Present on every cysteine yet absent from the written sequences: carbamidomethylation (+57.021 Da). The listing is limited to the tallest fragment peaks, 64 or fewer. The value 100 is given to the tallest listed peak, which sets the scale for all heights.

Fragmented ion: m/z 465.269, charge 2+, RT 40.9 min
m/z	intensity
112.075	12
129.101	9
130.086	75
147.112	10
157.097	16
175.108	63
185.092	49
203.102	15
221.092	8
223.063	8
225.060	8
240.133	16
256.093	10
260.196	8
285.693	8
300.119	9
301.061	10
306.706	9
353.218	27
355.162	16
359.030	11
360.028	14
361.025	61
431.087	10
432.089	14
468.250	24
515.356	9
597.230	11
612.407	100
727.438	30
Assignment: TTDPAALLK
Reliability: 0.99
Also possible: nothing close
Theoretical neutral mass: 928.5229 Da
Share of listed intensity explained: 66%
Bond coverage: 5 of 8
Measured neutral mass: 928.523 Da
Stretches of unproven order: A5-L7
Identified fragments: 129.101 (y1-H2O), 130.086 (y1-NH3), 147.112 (y1), 175.108 (a2), 185.092 (b2-H2O), 203.102 (b2), 240.133 (internal PAA), 260.196 (y2), 300.119 (b3-H2O), 306.706 (y6(2+)), 353.218 (internal PAAL), 355.162 (internal DPAA), 515.356 (y5), 612.407 (y6), 727.438 (y7)

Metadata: Sample details: organism: Medusavirus; material: purified virus particles; extract: whole virion proteins, tryptic digest; genome: AP018495. The protease here was trypsin. Instrument | Q Exactive Plus.